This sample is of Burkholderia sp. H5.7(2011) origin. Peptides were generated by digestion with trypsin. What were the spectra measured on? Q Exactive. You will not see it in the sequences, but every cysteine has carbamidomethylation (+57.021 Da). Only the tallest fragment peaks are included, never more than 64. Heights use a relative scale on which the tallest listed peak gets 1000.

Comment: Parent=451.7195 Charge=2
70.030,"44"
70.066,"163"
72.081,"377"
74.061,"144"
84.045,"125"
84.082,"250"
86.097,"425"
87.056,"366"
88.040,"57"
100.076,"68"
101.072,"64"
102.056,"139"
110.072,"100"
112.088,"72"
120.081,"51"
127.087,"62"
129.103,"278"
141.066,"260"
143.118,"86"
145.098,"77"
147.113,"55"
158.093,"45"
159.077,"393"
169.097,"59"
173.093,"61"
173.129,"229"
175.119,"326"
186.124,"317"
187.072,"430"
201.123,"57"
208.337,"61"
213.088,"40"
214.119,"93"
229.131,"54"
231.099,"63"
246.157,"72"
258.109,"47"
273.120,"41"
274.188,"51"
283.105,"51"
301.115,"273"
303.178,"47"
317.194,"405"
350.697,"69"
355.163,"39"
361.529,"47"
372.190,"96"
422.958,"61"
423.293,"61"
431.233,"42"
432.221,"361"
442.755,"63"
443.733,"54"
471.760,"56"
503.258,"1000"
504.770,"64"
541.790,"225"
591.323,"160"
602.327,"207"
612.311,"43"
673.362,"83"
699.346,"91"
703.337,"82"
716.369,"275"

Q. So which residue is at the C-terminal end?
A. Arginine, written R.

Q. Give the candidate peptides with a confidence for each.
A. {"GENVADAAR": "99%"}

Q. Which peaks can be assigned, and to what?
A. y1 (175.119), y2 (246.157), y3 (317.194), y4 (432.221), y5 (503.258), y6 (602.327), y7 (716.369), b2 (187.072), b3 (301.115), y1-17 (158.093), y2-17 (229.131), y7-17 (699.346), b3-18 (283.105), a2 (159.077), a3 (273.120), internal NV-28 (186.124), internal NV (214.119), internal ADA (258.109), immonium V (72.081), immonium E-18 (84.045), immonium N (87.056), immonium D (88.040), immonium E (102.056), immonium R-17 (112.088)

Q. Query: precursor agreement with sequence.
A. Expected m/z 451.7200; deviation -1.0 ppm.

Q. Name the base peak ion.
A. It is y5 at m/z 503.258: the last 5 residues (ADAAR), charge 1+.

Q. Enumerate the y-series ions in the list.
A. y1, y2, y3, y4, y5, y6 and y7.